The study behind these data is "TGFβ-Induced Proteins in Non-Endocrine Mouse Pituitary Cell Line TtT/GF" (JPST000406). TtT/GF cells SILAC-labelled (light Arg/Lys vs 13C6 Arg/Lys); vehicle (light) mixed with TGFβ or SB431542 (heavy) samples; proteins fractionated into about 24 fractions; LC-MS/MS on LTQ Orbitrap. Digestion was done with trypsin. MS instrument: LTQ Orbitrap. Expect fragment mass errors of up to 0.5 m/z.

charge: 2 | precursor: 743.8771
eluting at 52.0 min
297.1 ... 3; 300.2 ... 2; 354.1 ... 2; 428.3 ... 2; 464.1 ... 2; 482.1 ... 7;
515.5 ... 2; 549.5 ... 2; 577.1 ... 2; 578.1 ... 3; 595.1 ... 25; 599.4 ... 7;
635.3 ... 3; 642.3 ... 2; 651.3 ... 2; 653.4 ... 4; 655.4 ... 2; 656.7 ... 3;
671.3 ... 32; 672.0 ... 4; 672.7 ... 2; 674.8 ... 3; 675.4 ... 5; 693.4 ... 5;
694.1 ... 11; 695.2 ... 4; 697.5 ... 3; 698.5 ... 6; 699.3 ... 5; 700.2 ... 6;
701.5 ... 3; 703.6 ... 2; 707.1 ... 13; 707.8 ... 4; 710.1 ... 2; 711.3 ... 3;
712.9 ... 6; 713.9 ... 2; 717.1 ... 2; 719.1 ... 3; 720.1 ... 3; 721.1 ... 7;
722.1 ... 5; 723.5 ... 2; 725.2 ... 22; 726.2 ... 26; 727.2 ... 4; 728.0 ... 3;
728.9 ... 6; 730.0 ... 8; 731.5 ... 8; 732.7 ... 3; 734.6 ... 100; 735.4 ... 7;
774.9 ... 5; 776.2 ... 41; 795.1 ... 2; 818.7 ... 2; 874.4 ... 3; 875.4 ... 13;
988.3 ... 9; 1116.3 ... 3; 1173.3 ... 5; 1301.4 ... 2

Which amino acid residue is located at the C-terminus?
Lysine (K).

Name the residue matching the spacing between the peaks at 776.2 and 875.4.
The gap equals 99.2 and corresponds to valine (V), which has a residue mass of 99.1.

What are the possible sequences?
QGQGQLVTC[Carbamidomethyl]SGAFK[Label:13C(6)]
Confidence in the match: high, 99%

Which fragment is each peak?
734.6 precursor-H2O++; 776.2 y7+; 595.1 b6-NH3+; 875.4 y8+; 694.1 b7-NH3+; 988.3 y9+; 482.1 b5-NH3+; 1173.3 y11+; 695.2 b7-NH3+ isotope; 711.3 b7+; 297.1 b3-NH3+; 795.1 b8-NH3+

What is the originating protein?
DNA damage-binding protein 1 (Ddb1, Q3U1J4), residues 370 to 383.

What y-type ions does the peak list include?
y7, y8, y9 and y11.